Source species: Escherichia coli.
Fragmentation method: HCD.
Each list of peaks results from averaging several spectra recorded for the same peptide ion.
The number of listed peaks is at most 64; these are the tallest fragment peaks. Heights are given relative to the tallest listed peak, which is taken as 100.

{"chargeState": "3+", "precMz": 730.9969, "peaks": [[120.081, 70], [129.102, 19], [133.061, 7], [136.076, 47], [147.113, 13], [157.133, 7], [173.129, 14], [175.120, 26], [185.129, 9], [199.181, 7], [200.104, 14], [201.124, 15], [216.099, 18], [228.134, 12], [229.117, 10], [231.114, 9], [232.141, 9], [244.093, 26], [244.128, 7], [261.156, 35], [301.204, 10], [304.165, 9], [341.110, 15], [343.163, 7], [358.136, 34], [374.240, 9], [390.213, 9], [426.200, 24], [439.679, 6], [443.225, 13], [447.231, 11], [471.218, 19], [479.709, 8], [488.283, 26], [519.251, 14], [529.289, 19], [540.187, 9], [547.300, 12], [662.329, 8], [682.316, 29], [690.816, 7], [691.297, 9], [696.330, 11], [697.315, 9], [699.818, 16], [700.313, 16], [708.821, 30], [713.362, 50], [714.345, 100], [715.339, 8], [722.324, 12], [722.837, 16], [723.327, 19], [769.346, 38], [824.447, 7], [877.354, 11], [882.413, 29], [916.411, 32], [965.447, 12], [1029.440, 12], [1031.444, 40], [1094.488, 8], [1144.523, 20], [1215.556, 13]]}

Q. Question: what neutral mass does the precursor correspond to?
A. (m/z − 1.00728) × 3 = 2189.969 Da.

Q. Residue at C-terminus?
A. Arginine, symbol R.

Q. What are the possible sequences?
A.
  QFNPM[+15.9949]ENVALDFSYEQSR, 0.99

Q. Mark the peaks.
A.
y1	175.120
y3	390.213
y4	519.251
y5	682.316
y6	769.346
y7	916.411
y8	1031.444
y9	1144.523
y10	1215.556
b7	877.354
b9-H2O	1029.440
int ENV	343.163
int ALDF	447.231
imm. F	120.081
imm. Y	136.076

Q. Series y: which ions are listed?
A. y1, y3, y4, y5, y6, y7, y8, y9 and y10.

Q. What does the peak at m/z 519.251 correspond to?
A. At m/z 519.251: y4, corresponding to the last 4 residues (EQSR), charge 1+.